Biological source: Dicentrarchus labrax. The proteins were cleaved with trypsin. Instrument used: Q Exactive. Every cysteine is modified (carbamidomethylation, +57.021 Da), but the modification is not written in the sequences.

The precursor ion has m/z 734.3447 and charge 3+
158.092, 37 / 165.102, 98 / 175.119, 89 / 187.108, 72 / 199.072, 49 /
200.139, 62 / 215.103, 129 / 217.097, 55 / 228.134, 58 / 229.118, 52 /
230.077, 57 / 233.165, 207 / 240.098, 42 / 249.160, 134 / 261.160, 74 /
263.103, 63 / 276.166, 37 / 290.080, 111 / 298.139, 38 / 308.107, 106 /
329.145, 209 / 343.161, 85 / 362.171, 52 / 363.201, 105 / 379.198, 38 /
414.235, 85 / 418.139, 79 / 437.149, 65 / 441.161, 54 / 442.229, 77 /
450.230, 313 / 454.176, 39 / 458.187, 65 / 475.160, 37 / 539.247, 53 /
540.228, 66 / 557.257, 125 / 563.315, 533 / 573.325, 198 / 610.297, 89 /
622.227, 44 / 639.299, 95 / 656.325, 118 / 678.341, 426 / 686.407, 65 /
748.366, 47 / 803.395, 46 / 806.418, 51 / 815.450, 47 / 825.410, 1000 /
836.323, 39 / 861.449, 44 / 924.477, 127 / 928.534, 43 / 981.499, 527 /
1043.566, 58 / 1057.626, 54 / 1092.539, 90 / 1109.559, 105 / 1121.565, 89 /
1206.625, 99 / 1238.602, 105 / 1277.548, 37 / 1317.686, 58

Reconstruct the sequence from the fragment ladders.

Precursor m/z = 734.3447, charge = 3+, neutral mass = 2200.012 Da.

Series: y; read from: C-terminus; start: water plus a proton (19.018):
y1 175.119: +156.101 = R
y2 276.166: +101.047 = T
y3 363.201: +87.035 = S
y4 450.230: +87.029 = S
y5 563.315: +113.085 = L/I
y6 678.341: +115.026 = D
y7 825.410: +147.069 = F
y8 924.477: +99.067 = V
y9 981.499: +57.022 = G
y10 1109.559: +128.060 = Q
y11 1238.602: +129.043 = E
Last y ion to MH+: 962.42 = a stretch that the mass alone does not identify

The b ladder begins at 1.007 (a proton) and is read from the N-terminus:
b2 215.103: +214.096 = tentatively D + V, order unknown
b3 329.145: +114.042 = N
b4 442.229: +113.084 = L/I
b5 557.257: +115.028 = D
b6 656.325: +99.068 = V
b7 803.395: +147.070 = F
b 1277.548: +474.153 = a stretch that the mass alone does not identify

Given the precursor mass, the b ion at 803.395 and the y ion at 1238.602 break bonds that are 160.03 apart: C(+57.02)

These steps get as far as (214.096 Da)NLDVFCEQGVFDLSSTR, leaving the gaps open. Read L as L or I.

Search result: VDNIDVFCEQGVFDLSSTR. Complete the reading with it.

214.096 Da is VD, whose residues add up to 214.095.
The peptide's calculated mass is 2200.011 Da.

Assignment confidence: 99%
Annotation: [(825.41, "y7"), (563.32, "y5"), (981.50, "y9"), (678.34, "y6"), (450.23, "y4"), (329.15, "b3"), (215.10, "b2"), (924.48, "y8"), (557.26, "b5"), (656.33, "b6"), (290.08, "CE internal"), (308.11, "FC internal"), (1109.56, "y10"), (363.20, "y3"), (1238.60, "y11"), (639.30, "b6-NH3"), (1092.54, "y10-NH3"), (175.12, "y1"), (343.16, "DNI internal"), (414.24, "a4"), (418.14, "CEQ internal"), (442.23, "b4"), (187.11, "a2"), (540.23, "b5-NH3"), (458.19, "DNID internal"), (437.15, "FCE internal"), (263.10, "FD internal"), (200.14, "NI-CO internal"), (228.13, "NI internal"), (230.08, "DN internal"), (539.25, "b5-H2O"), (362.17, "DVF internal"), (229.12, "ID internal"), (803.40, "b7"), (276.17, "y2"), (158.09, "y1-NH3"), (475.16, "CEQG internal"), (1277.55, "b11")]
Probably co-isolated: LYPEVHFPVPYLDCLAAAK (3+, m/z 735.05): y7 748.37, y8 861.45, y10 1121.57, y12 1317.69